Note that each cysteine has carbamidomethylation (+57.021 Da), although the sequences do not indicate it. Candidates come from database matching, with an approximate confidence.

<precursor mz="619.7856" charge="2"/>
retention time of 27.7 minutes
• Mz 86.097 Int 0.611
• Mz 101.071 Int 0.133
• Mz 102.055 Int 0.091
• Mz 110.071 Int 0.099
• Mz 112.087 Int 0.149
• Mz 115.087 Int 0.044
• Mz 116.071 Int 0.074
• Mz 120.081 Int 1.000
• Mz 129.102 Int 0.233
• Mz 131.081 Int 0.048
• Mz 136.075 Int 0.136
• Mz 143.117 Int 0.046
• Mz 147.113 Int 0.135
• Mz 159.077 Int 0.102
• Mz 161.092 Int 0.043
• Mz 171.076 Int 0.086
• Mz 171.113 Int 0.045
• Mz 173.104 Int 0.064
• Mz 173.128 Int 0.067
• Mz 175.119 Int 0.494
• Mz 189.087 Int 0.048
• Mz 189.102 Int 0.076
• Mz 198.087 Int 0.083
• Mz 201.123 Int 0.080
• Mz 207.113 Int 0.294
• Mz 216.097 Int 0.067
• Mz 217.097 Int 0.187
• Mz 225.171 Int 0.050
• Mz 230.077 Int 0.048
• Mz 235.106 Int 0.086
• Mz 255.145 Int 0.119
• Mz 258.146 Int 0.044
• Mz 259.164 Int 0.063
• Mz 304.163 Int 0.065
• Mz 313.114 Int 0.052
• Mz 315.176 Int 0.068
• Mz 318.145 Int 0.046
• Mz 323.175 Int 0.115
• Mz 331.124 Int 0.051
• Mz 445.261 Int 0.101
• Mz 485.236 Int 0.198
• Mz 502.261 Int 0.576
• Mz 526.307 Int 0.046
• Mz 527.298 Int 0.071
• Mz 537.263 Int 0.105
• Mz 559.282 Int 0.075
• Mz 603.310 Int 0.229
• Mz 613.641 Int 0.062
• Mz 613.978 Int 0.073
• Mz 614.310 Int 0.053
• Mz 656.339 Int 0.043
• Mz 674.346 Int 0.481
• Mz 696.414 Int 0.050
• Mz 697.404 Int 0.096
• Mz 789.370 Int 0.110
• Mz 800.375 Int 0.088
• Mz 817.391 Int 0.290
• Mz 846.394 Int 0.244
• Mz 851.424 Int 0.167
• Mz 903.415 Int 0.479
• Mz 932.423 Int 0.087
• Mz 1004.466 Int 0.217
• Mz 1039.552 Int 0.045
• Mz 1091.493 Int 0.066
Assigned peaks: y1 175.119 | y2 304.163 | y4 502.261 | y5 603.310 | y6 674.346 | y7 789.370 | y8 846.394 | y9 903.415 | y10 1004.466 | y11 1091.493 | b2 235.106 | y4-NH3 485.236 | y6-H2O 656.339 | b2-H2O 217.097 | b3-H2O 318.145 | a2 207.113 | TG-CO internal 131.081 | TG internal 159.077 | ST-CO internal 161.092 | ST-H2O internal 171.076 | ST internal 189.087 | TGG-H2O internal 198.087 | TGG internal 216.097 | GGD internal 230.077 | TGGD internal 331.124 | imm E 102.055 | imm R-NH3 112.087 | imm F 120.081
Candidate: FSTGGDATPTER (more likely than not)

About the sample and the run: Taxonomy: Schistosoma mansoni. Digest: trypsin.